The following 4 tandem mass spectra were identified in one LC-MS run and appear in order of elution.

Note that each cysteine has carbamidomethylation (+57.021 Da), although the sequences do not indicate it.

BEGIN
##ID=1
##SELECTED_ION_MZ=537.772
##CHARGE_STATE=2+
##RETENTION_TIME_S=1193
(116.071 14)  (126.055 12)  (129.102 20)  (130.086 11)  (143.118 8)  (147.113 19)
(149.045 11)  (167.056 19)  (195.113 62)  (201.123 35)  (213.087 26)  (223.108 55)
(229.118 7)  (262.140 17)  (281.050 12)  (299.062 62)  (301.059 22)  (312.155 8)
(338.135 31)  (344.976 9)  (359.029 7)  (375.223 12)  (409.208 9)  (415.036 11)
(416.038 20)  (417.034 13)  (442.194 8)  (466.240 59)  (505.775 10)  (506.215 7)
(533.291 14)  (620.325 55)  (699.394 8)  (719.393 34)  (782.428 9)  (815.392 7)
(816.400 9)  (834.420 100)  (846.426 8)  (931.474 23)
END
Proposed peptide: (ac)-TPDVSSALDK [very strong]
Calculated mass: 1073.5241 Da
Fragment ions: 116.071 [a1]; 129.102 [y1-H2O]; 130.086 [y1-NH3]; 147.113 [y1]; 201.123 [internal LD-CO]; 213.087 [internal PD]; 223.108 [b2-H2O]; 229.118 [internal LD]; 262.140 [y2]; 312.155 [internal PDV]; 338.135 [b3-H2O]; 375.223 [y3]; 466.240 [y9^2]; 533.291 [y5]; 620.325 [y6]; 719.393 [y7]; 834.420 [y8]; 931.474 [y9]

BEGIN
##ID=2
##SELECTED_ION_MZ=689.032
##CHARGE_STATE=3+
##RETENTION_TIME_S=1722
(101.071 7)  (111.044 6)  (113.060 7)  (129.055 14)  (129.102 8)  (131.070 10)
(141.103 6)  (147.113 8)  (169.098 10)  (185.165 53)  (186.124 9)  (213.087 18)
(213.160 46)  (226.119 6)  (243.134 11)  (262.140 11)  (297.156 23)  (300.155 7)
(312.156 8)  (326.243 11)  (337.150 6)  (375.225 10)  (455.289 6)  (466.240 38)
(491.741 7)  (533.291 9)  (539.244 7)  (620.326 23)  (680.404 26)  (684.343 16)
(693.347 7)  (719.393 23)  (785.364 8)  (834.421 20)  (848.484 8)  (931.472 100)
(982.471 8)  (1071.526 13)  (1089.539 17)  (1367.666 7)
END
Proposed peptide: IVLEGPAPAQGTPDVSSALDK [very strong]
Calculated mass: 2064.0739 Da
Fragment ions: 101.071 [immonium Q]; 129.102 [y1-H2O]; 141.103 [internal PA-CO]; 147.113 [y1]; 169.098 [internal PA]; 185.165 [a2]; 213.087 [internal PD]; 213.160 [b2]; 226.119 [internal GPA]; 243.134 [internal LE]; 262.140 [y2]; 297.156 [internal PAQ]; 300.155 [internal LEG]; 312.156 [internal PDV]; 326.243 [b3]; 375.225 [y3]; 455.289 [b4]; 466.240 [y9^2]; 533.291 [y5]; 620.326 [y6]; 680.404 [b7]; 684.343 [y14-H2O^2]; 693.347 [y14^2]; 719.393 [y7]; 834.421 [y8]; 848.484 [b9]; 931.472 [y9]; 1071.526 [y11-H2O]; 1089.539 [y11]; 1367.666 [y14-H2O]

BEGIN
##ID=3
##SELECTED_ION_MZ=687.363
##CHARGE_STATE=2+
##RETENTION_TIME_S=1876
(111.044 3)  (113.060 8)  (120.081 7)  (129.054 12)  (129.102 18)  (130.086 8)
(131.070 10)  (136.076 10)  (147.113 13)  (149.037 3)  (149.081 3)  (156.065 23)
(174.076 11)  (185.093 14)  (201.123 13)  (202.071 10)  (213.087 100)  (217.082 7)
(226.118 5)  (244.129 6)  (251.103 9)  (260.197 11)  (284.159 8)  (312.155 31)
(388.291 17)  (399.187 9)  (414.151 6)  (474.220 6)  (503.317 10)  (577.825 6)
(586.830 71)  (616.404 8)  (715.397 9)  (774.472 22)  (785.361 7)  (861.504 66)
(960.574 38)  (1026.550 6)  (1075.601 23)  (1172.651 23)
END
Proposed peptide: (carb)-GTPDVSSALDKLK [strong]
Calculated mass: 1372.7198 Da
Fragment ions: 129.102 [y1-H2O]; 130.086 [y1-NH3]; 147.113 [y1]; 185.093 [internal PD-CO]; 213.087 [internal PD]; 244.129 [internal DK]; 260.197 [y2]; 312.155 [internal PDV]; 388.291 [y3]; 399.187 [internal PDVS]; 503.317 [y4]; 577.825 [y11-H2O^2]; 586.830 [y11^2]; 616.404 [y5]; 774.472 [y7]; 861.504 [y8]; 960.574 [y9]; 1075.601 [y10]; 1172.651 [y11]

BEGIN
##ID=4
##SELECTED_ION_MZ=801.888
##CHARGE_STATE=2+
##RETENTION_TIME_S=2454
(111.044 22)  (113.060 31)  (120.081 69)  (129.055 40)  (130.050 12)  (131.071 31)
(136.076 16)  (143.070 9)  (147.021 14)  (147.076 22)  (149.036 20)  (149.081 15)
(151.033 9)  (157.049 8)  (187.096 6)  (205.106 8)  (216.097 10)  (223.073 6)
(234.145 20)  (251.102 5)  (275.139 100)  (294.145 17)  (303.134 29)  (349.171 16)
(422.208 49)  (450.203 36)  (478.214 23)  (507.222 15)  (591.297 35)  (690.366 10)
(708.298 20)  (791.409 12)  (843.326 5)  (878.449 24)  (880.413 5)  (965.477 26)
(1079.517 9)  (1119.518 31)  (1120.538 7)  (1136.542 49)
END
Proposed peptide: (carb)-YLFGNSSTVLEDSK [very strong]
Calculated mass: 1601.7573 Da
Fragment ions: 120.081 [immonium F]; 136.076 [immonium Y]; 234.145 [y2]; 349.171 [y3]; 478.214 [y4]; 591.297 [y5]; 690.366 [y6]; 708.298 [b6-NH3]; 791.409 [y7]; 878.449 [y8]; 965.477 [y9]; 1079.517 [y10]; 1119.518 [y11-NH3]; 1136.542 [y11]

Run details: organism=Homo sapiens. HDL isolated from plasma, digested; peptides separated by strong cation exchange in salt steps (2–500 mM) followed by reversed-phase LC-MS/MS on a Q Exactive. Sample details: material: high density lipoprotein (HDL) particles; clinical group: chronic heart failure, NYHA class IIIb; fraction: SCX salt step 2 mM; method: 2D SCX/RP LC-MS/MS, Q Exactive. For these spectra the fragmentation method was HCD.